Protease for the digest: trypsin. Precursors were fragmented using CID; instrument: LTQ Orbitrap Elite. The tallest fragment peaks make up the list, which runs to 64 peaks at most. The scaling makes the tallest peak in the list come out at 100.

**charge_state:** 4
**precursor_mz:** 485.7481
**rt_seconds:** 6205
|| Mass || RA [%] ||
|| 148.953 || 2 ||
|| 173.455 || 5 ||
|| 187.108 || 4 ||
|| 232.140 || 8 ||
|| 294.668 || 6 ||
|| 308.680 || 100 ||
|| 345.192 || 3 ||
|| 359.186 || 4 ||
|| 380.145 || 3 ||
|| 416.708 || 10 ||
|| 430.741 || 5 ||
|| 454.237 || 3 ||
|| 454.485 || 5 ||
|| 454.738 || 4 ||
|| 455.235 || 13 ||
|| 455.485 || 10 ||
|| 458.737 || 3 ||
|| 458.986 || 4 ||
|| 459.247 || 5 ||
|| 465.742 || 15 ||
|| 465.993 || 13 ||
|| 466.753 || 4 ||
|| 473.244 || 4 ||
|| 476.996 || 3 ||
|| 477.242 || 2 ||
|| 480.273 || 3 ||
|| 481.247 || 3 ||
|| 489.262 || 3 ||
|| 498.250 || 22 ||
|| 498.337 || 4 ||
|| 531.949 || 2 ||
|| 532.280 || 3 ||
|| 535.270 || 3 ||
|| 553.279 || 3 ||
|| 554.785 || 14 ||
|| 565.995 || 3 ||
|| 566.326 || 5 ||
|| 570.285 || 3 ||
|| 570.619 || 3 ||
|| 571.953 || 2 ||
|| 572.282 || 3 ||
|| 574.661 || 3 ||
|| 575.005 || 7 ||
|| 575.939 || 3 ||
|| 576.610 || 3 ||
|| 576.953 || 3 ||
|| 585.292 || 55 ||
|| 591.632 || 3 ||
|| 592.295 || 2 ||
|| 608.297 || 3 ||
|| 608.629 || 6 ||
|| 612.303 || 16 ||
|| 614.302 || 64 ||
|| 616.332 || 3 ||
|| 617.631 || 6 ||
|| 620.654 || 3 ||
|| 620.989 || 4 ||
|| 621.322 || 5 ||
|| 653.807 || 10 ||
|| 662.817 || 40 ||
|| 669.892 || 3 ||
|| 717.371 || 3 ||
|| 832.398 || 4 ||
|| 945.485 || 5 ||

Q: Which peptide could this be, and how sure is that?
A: VSC[Carbamidomethyl]RITDLYTDLRDGR
Confidence in the match: near certain

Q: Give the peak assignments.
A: 187.11: b2, 232.14: y2, 308.68: y5^2, 359.19: b6^2, 380.15: internal YTD, 416.71: b7^2, 473.24: b8^2, 481.25: precursor-H2O^4, 498.25: y8^2, 554.79: b9^2, 570.29: b14^3, 570.62: b14^3+i, 585.29: y14^3, 612.30: y10^2, 614.30: y15^3, 616.33: b5, 653.81: b11-H2O^2, 662.82: b11^2, 717.37: b6, 832.40: b7, 945.49: b8